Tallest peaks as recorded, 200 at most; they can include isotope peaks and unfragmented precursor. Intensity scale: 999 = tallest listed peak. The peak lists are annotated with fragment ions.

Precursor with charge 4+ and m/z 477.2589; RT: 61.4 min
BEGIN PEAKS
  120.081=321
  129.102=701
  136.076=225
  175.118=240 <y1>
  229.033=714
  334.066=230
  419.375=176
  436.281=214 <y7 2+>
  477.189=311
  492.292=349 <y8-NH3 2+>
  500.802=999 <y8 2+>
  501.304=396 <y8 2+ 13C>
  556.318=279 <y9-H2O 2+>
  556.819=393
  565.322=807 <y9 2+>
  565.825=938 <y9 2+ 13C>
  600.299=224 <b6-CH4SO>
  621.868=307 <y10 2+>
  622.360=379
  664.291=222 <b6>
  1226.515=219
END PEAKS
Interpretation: KSM[Oxidation]TAELEELASIRRR
Confidence: 90%
PTMs: oxidation on M3 | Chemical formula: C78H140N26O27S | Error: -1.9 ppm | Bond coverage: 5 of 15 | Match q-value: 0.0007 | Precursor neutral mass: 1905.006 Da | Order taken from the database: K1-E6, L10-R15

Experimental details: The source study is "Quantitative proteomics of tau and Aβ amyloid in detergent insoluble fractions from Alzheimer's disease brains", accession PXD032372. The biological source of the sample is Homo sapiens. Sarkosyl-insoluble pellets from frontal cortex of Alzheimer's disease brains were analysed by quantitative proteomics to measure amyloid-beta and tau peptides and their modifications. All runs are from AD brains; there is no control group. Sample conditions: material: frontal cortex; clinical group: Alzheimer's disease. The protease used was Lys-N. Instrument and fragmentation method: Orbitrap Eclipse, HCD.